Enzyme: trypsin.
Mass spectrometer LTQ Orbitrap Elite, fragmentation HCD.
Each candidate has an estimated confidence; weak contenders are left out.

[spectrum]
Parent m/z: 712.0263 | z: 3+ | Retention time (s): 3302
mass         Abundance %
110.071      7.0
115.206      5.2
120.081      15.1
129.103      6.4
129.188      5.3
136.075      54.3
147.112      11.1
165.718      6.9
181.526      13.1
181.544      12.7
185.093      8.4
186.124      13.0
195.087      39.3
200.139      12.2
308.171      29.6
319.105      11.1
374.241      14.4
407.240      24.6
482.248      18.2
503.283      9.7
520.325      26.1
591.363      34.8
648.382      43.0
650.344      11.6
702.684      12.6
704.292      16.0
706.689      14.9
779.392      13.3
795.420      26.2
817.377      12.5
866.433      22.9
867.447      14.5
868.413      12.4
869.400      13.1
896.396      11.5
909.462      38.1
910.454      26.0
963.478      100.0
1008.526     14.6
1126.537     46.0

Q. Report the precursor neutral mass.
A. The neutral mass is 2133.057 Da, from (m/z − 1.00728) × 3.

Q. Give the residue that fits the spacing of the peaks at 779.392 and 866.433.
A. Delta = 87.041; match: serine (S) (residue mass 87.032).

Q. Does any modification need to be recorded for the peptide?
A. Yes - oxidation on M8.

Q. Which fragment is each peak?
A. 110.071 -> imm(H); 120.081 -> imm(F); 129.103 -> y1-H2O; 136.075 -> imm(Y); 147.112 -> y1; 185.093 -> int(PS); 195.087 -> b2; 308.171 -> b3; 319.105 -> int(GM[Oxidation]N); 374.241 -> y3; 407.240 -> b4; 482.248 -> y8²⁺; 503.283 -> y4; 520.325 -> b5; 591.363 -> b6; 648.382 -> b7; 650.344 -> y5; 704.292 -> int(PSEFEN); 779.392 -> y6; 795.420 -> b8; 866.433 -> y7; 909.462 -> b9; 963.478 -> y8; 1008.526 -> b10; 1126.537 -> y9

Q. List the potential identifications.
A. GHIVLAGM[Oxidation]NVYPSEFENIK
Confidence: 99%
Other candidates: nothing close

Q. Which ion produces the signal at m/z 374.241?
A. The ion observed at m/z 374.241 is y3. It represents the last 3 residues (NIK), charge 1+.

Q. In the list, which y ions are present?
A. y1, y3, y4, y5, y6, y7, y8 and y9.